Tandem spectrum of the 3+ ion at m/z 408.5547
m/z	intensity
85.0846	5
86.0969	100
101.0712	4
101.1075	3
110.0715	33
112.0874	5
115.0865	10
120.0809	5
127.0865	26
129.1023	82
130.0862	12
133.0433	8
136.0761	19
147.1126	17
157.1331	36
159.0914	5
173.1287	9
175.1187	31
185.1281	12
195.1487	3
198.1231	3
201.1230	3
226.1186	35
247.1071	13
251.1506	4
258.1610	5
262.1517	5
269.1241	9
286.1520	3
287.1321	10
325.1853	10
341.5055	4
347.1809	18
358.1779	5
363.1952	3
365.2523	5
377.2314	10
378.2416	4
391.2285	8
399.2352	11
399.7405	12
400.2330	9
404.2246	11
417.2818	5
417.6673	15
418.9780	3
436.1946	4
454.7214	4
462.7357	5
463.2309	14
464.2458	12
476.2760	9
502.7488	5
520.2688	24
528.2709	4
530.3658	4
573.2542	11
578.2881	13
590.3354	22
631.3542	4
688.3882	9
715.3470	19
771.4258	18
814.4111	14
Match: LAPQVHNTTSR, probability 0.99
PTMs: none; Explained intensity: 43%; Bond coverage: 8 of 10; Source protein: Histone-lysine N-methyltransferase 2A (KMT2A, Q03164); Protein positions: 2331-2341; Organism: Homo sapiens; Neutral mass: 1222.642 Da; Residues whose order the peaks leave open: L1-A2, P3-Q4
Fragment matches: 86.0969 immonium L/I; 101.0712 immonium Q; 110.0715 immonium H; 112.0874 immonium R-NH3; 157.1331 a2; 175.1187 y1; 185.1281 b2; 262.1517 y2; 325.1853 internal PQV; 347.1809 y9^3; 358.1779 y6^2; 363.1952 y3; 462.7357 y8-H2O^2; 463.2309 y8-NH3^2; 464.2458 y4; 520.2688 y9^2; 578.2881 y5; 715.3470 y6; 814.4111 y7

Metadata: Source organism: Homo sapiens. The sample: strain: LoVo. Peptides were produced with trypsin as the protease. The experiment used HCD for fragmentation.